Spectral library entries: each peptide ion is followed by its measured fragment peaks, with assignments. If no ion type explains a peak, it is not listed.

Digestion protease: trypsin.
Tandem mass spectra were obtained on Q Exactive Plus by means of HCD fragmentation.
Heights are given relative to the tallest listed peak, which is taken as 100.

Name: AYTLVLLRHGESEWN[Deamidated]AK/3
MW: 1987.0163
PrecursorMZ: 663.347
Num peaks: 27
147.113 55 y1
159.091 19 imm. W
185.164 22 int. LV-CO
187.144 32 int. TL-CO
197.128 13 int. TL-H2O
199.180 13 int. LL-CO
200.139 12 y2-H2O
201.123 30 y2-NH3
207.113 100 a2
213.159 13 int. LV
215.139 30 int. TL
218.150 63 y2
227.175 10 int. LL
235.108 50 b2
265.118 9 int. YT
318.145 28 b3-H2O
333.177 12 y3
336.155 23 b3
431.229 11 b4-H2O
519.258 10 y4
607.781 10 y10^2
720.865 32 y12^2
721.366 34 y12^2 iso1
770.399 58 y13^2
826.940 31 y14^2
877.466 41 y15^2
877.965 51 y15^2 iso1
ID confidence: 0.99